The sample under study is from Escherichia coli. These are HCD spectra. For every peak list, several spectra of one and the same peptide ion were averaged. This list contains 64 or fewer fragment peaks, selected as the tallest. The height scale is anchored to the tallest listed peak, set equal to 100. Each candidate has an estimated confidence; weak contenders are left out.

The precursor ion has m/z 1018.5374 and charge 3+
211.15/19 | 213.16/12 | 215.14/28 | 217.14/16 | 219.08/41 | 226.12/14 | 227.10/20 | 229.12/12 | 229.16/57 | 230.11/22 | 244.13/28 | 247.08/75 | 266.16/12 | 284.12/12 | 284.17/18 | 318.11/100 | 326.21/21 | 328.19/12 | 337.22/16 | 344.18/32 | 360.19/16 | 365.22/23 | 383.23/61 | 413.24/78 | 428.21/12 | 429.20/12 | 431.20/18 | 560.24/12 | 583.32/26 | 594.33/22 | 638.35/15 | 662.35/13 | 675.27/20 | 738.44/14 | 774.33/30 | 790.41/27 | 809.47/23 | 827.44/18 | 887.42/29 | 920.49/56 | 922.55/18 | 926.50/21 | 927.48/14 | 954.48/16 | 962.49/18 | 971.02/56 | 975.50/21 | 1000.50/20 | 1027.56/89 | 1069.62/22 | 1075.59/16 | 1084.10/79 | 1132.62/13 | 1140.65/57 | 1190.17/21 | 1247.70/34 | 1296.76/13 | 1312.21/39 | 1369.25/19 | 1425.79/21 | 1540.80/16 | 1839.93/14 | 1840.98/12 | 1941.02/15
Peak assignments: 284.17 (y2); 738.44 (y6); 809.47 (y7); 922.55 (y8); 1069.62 (y9); 1296.76 (y11); 1425.79 (y12); 1540.80 (y13); 827.44 (y14++); 920.49 (y16++); 1941.02 (y17); 971.02 (y17++); 1027.56 (y18++); 1084.10 (y19++); 1140.65 (y20++); 1190.17 (y21++); 1247.70 (y22++); 1312.21 (y23++); 247.08 (b2); 318.11 (b3); 431.20 (b4); 560.24 (b5); 675.27 (b6); 774.33 (b7); 887.42 (b8); 1000.50 (b9); 266.16 (y2-H2O); 962.49 (y17-NH3++); 1075.59 (y19-NH3++); 219.08 (a2); 213.16 (int. VL); 215.14 (int. IT); 229.12 (int. LD); 328.19 (int. DVL); 429.20 (int. ALED)
Shortlist:
* DMALEDVLIITGELDENLFLAARNLHK (prob. 99%)
PTMs: none
Chemical formula: C135H221N35O43S
Calculated mass: 3052.5903 Da
Protein's organism: Escherichia coli